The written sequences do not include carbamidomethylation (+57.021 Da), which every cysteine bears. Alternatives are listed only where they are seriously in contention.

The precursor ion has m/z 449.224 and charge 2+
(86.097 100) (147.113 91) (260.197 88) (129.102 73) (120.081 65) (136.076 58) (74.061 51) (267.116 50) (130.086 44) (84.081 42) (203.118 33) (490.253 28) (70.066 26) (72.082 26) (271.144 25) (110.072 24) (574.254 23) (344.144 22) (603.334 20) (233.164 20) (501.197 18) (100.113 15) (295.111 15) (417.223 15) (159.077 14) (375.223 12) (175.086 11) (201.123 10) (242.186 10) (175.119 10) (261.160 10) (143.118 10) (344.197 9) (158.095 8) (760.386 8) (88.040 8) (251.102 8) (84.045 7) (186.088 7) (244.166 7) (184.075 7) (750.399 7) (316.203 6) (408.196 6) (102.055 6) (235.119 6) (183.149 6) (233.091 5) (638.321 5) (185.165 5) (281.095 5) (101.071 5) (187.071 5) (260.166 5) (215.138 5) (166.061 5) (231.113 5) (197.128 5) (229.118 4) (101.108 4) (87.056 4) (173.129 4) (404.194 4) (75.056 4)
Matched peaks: 84.081 [immonium K-NH3] | 86.097 [immonium L/I] | 88.040 [immonium D] | 101.108 [immonium K] | 120.081 [immonium F] | 129.102 [y_1-H2O+] | 130.086 [y_1-NH3+] | 147.113 [y_1+] | 201.123 [internal LD-CO] | 229.118 [internal LD] | 231.113 [b_2-CH4SO+] | 233.164 [internal FL-CO] | 242.186 [y_2-H2O+] | 260.197 [y_2+] | 261.160 [internal FL] | 267.116 [a_2+] | 295.111 [b_2+] | 344.144 [internal LDD] | 344.197 [b_3-CH4SO+] | 375.223 [y_3+] | 408.196 [b_3+] | 417.223 [p-CH4SO++] | 490.253 [y_4+] | 574.254 [b_5-CH4SO+] | 603.334 [y_5+] | 750.399 [y_6+]
Sequence: M(+15.99)FLDDLK, probability 0.99
Modified residues: oxidation on M1; Explained intensity: 63%; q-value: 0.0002; Source protein: MARVEL domain-containing protein (clc-15, Q1ZXT9); Precursor neutral mass: 896.433 Da; Order taken from the database: none

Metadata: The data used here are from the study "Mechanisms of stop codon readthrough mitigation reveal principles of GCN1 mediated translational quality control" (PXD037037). The study covers Caenorhabditis elegans and Homo sapiens. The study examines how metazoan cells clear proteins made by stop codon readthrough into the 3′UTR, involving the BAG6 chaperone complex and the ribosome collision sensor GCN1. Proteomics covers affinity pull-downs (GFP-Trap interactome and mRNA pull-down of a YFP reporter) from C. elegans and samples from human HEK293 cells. Digested with trypsin. MS/MS on Q Exactive HF, fragmentation by HCD.